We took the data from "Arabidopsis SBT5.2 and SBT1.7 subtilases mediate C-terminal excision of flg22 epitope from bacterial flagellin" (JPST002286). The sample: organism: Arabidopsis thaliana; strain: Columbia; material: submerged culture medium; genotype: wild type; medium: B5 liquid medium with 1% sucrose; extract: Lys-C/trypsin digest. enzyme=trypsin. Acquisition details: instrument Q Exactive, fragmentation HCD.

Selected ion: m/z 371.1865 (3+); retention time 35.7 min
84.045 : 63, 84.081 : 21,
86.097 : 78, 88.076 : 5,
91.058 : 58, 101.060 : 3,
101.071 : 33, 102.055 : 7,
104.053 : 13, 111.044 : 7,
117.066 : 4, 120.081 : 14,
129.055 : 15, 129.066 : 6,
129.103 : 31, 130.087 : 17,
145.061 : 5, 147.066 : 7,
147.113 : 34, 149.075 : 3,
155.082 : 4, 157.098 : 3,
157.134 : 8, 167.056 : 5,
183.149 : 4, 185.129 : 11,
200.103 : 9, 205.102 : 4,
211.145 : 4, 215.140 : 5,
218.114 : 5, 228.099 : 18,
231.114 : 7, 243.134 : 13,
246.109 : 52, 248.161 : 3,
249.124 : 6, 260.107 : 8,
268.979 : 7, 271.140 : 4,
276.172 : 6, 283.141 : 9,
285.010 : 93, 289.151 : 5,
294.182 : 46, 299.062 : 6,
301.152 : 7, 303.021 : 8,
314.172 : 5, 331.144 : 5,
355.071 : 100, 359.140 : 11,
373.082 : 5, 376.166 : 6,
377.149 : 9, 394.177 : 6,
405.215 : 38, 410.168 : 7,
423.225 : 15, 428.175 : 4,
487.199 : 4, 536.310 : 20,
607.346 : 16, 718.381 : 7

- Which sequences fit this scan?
  SGTMQALEFK
Confidence: 99%

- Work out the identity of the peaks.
  imm(L/I) (86.097), imm(E-H2O) (84.045), b3+ (246.109), y2+ (294.182), y3-H2O+ (405.215), y1+ (147.113), imm(Q) (101.071), y1-H2O+ (129.103), imm(K-NH3) (84.081), y4+ (536.310), b3-H2O+ (228.099), y1-NH3+ (130.087), y5+ (607.346), y3+ (423.225), imm(F) (120.081), imm(M) (104.053), b4-H2O+ (359.140), b4+ (377.149), imm(E) (102.055), y6-NH3+ (718.381), y2-H2O+ (276.172), int(ALE) (314.172), a3+ (218.114), b2+ (145.061), int(MQA) (331.144), b5-H2O+ (487.199), a2+ (117.066)